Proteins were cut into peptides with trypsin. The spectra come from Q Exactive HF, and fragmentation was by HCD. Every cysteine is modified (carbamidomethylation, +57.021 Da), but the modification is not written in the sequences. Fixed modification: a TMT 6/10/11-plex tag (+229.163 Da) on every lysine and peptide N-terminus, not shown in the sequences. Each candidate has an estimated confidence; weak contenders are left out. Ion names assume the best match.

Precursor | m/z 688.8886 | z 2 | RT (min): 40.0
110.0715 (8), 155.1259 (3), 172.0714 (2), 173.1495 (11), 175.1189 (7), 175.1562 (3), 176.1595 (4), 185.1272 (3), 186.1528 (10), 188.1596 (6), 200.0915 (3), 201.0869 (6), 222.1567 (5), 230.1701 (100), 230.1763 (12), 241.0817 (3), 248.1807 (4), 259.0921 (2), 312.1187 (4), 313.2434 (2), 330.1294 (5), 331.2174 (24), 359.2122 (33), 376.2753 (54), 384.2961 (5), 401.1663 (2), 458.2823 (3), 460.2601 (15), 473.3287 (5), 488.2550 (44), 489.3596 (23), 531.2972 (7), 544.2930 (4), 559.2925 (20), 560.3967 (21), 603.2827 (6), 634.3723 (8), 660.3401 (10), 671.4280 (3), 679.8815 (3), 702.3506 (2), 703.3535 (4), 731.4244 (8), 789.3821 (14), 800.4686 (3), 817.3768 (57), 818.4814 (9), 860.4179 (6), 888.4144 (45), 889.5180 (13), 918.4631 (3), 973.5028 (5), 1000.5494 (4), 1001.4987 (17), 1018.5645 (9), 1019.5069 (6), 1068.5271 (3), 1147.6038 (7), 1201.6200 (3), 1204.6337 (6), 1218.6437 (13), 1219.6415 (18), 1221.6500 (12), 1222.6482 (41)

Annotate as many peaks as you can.
* 376.2753 = y1
* 489.3596 = y2
* 560.3967 = y3
* 818.4814 = y5
* 889.5180 = y6
* 1018.5645 = y7
* 359.2122 = b1
* 488.2550 = b2
* 559.2925 = b3
* 817.3768 = b5
* 888.4144 = b6
* 1001.4987 = b7
* 671.4280 = y4-H2O
* 800.4686 = y5-H2O
* 1000.5494 = y7-H2O
* 331.2174 = a1
* 460.2601 = a2
* 531.2972 = a3
* 789.3821 = a5
* 860.4179 = a6
* 973.5028 = a7
* 679.8815 = p-H2O(2+)
* 185.1272 = internal AL
* 201.0869 = internal EA
* 241.0817 = internal EE-H2O
* 259.0921 = internal EE
* 312.1187 = internal EAE-H2O
* 330.1294 = internal EAE
* 401.1663 = internal AEEA
* 230.1701 = whole tag

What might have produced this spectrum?
EEAEEALK
Certainty: 99%

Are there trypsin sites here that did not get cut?
Zero.

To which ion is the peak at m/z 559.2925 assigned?
m/z: 559.2925 | Ion: b3 | Description: the first 3 residues (EEA), charge 1+

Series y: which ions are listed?
y1, y2, y3, y5, y6 and y7.